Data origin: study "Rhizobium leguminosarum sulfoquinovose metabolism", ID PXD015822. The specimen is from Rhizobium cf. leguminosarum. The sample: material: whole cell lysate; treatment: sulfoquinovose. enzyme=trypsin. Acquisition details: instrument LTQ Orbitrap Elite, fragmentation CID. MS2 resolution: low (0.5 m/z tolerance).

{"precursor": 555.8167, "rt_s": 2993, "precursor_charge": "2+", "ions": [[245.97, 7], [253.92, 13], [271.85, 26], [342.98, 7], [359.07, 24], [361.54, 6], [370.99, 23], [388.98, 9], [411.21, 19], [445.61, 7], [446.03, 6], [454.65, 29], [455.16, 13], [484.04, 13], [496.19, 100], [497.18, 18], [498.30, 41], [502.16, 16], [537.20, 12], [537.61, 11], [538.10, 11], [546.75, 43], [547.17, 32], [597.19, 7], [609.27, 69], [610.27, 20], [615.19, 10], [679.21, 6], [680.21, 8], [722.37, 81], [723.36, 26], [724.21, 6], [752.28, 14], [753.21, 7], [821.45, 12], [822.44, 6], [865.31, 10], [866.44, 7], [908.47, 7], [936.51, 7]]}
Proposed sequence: DSSVLLHLAR 99%
Mods: none; Molecular formula: C48H83N15O15; Calculated mass: 1109.6193 Da; Error: -0.4 ppm; Backbone bonds with an ion: 9 of 9; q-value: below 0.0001
Annotated peaks:
245.97 y2
271.85 b3-H2O
359.07 y3
361.54 y6++
370.99 b4-H2O
388.98 b4
411.21 y7++
454.65 y8++
484.04 b5-H2O
496.19 y4
497.18 y4 iso1
498.30 y9++
502.16 b5
546.75 parent-H2O++
597.19 b6-H2O
609.27 y5
610.27 y5 iso1
615.19 b6
722.37 y6
723.36 y6 iso1
752.28 b7
753.21 b7 iso1
821.45 y7
822.44 y7 iso1
865.31 b8
866.44 b8 iso1
936.51 b9